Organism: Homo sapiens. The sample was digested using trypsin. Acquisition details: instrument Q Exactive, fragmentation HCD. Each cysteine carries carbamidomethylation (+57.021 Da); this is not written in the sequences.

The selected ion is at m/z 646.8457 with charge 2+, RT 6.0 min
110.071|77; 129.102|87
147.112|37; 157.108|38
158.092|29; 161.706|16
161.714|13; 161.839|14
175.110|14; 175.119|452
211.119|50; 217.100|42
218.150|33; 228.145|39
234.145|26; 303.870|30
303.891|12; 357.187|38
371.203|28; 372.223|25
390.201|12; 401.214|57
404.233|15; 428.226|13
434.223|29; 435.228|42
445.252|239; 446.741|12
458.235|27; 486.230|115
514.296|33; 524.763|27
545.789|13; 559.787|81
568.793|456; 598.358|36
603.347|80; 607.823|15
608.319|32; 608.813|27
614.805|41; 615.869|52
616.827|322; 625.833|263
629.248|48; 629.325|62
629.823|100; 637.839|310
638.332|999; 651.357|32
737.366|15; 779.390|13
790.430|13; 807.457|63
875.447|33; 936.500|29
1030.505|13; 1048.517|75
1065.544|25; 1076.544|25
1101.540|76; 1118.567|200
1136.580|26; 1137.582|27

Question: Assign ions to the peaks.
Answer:
m/z 175.12: y1
m/z 401.21: y3
m/z 514.30: y4
m/z 807.46: y6
m/z 404.23: y6++
m/z 936.50: y7
m/z 1065.54: y8
m/z 228.15: b2
m/z 357.19: b3
m/z 486.23: b4
m/z 779.39: b6
m/z 390.20: b6++
m/z 446.74: b7++
m/z 1118.57: b9
m/z 559.79: b9++
m/z 157.11: y1-H2O
m/z 158.09: y1-NH3
m/z 790.43: y6-NH3
m/z 1048.52: y8-NH3
m/z 524.76: y8-NH3++
m/z 211.12: b2-NH3
m/z 875.45: b7-NH3
m/z 1101.54: b9-NH3
m/z 458.24: a4
m/z 637.84: precursor-H2O++
m/z 638.33: precursor-NH3++
m/z 110.07: imm. H

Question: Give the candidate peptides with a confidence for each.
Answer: AREEHRIPER - 0.99

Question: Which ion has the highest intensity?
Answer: The ion observed at m/z 638.332 is precursor-NH3++. It represents the whole peptide after loss of ammonia.

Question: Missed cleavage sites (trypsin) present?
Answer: Yes: after R2 and R6 (2 in all).

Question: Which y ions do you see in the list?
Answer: y1, y3, y4, y6, y7 and y8.

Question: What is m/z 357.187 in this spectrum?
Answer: The peak at m/z 357.187 is b3: the first 3 residues (ARE), charge 1+.